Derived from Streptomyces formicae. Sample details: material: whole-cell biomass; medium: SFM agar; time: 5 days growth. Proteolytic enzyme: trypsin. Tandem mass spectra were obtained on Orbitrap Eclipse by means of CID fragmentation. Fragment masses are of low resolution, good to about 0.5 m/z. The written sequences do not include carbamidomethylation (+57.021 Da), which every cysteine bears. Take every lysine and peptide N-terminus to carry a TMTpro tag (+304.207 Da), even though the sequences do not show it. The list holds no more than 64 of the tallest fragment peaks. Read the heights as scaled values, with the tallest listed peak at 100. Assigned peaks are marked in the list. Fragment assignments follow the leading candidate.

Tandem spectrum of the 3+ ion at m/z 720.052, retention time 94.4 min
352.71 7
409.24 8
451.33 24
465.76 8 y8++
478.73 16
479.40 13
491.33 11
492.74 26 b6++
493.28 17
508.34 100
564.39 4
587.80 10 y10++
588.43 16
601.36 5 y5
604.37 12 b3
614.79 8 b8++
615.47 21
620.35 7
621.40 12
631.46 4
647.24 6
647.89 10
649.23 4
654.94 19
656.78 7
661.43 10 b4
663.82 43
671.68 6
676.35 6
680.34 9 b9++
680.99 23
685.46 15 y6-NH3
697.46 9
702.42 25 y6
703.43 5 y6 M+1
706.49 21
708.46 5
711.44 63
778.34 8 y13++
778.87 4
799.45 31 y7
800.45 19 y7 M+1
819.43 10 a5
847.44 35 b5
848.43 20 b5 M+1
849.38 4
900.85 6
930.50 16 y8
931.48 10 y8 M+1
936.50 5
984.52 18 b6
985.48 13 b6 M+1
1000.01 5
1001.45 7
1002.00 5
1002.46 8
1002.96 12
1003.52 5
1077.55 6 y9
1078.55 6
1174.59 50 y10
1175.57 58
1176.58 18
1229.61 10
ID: LGEGWHPFMPTLEALR
Chance of being right: 0.99
Monoisotopic mass: 2157.1366 Da
Cleavages seen: 9 of 15
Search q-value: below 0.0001
Protein: Luciferase-like protein (KY5_6589c, A0A291QJA2)
Protein positions: 206-221
Precursor neutral mass: 2157.134 Da